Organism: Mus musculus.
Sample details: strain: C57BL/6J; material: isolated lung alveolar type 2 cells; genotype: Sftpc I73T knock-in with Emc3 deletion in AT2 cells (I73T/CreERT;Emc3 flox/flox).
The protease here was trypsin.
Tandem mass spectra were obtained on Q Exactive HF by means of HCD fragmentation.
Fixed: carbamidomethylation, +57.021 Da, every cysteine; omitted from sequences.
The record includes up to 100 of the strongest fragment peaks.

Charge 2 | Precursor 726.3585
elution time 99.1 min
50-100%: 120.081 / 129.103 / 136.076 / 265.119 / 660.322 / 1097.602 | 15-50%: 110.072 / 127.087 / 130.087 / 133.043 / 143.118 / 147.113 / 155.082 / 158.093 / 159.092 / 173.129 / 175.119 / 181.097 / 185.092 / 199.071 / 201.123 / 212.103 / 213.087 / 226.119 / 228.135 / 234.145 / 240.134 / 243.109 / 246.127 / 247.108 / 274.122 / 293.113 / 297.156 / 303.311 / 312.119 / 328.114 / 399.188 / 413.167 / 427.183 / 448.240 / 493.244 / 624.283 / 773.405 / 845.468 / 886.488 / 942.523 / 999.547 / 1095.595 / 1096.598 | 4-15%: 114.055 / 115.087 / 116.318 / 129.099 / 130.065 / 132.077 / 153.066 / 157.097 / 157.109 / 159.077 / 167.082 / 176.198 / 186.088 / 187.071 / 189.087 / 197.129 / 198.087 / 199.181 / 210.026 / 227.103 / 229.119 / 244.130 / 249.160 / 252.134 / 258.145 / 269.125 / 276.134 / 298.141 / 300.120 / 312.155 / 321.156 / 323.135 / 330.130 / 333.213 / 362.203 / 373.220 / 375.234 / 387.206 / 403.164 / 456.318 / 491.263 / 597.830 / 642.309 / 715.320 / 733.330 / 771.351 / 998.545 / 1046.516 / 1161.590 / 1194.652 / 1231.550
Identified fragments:
147.11: y1 +K
234.15: y2 +S
333.21: y3 +V
448.24: y4 +D
660.32: y6 +PD
773.41: y7 +L
387.21: y7²⁺
886.49: y8 +L
1046.52: y9 +C
293.11: b2 +EY
129.10: y1-H2O
130.09: y1-NH3
642.31: y6-H2O
265.12: a2
328.11: internal-PDD
330.13: internal-DDV
427.18: internal-PDDV
133.04: imm C(cam)
136.08: imm Y
Candidates, best first:
* EYICLLPDDVSK (very strong)
Modifications: only the fixed ones
Theoretical neutral mass: 1450.7014 Da
Mass error: +0.7 ppm
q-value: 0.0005
Protein: Nesprin-1 (Syne1, Q6ZWR6)
Protein's organism: Mus musculus
Measured neutral mass: 1450.702 Da
Order not shown by the fragments: E1-Y2, P7-D8
Probable second peptide in the scan: SLGPPGPPFNITPR, 2+, precursor 725.40. Ions: y1 175.12, b2 201.12, b3 258.15, y3 373.22, y9 998.55, y10 1095.60